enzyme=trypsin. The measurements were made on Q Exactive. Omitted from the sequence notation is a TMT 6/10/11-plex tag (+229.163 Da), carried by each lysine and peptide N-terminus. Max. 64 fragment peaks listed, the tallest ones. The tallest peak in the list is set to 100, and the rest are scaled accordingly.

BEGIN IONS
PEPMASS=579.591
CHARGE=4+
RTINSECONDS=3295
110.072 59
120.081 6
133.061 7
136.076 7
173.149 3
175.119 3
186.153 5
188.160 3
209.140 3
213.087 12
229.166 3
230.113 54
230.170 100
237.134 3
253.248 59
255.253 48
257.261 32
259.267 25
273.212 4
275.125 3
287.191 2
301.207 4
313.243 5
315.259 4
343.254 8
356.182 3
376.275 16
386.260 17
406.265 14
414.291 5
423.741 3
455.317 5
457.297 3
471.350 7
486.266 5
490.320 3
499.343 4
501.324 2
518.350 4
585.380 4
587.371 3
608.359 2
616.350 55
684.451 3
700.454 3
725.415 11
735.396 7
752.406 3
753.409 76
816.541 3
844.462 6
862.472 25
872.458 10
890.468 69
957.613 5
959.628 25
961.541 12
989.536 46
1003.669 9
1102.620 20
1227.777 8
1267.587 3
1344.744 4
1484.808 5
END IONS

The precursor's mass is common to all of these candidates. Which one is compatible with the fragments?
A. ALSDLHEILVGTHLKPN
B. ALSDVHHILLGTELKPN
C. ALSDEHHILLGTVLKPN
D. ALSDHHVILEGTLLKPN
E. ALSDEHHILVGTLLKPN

Pick D, ALSDHHVILEGTLLKPN.

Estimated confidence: near certain
Marked peaks:
  110.07 imm(H)
  133.06 y(1)
  209.14 internal HV-CO
  213.09 y(2)-NH3
  230.11 y(2)
  230.17 whole tag
  237.13 internal HV
  273.21 a(1)
  275.13 internal HH
  301.21 b(1)
  414.29 b(2)
  455.32 internal KP
  471.35 internal LK
  486.27 b(7)-H2O^2
  501.32 b(3)
  587.37 y(3)
  608.36 b(9)^2
  616.35 b(4)
  700.45 y(4)
  725.42 a(5)
  735.40 b(5)-H2O
  753.41 b(5)
  862.47 a(6)
  872.46 b(6)-H2O
  890.47 b(6)
  961.54 a(7)
  989.54 b(7)
  1102.62 b(8)
  1344.74 b(10)
  1484.81 b(12)-H2O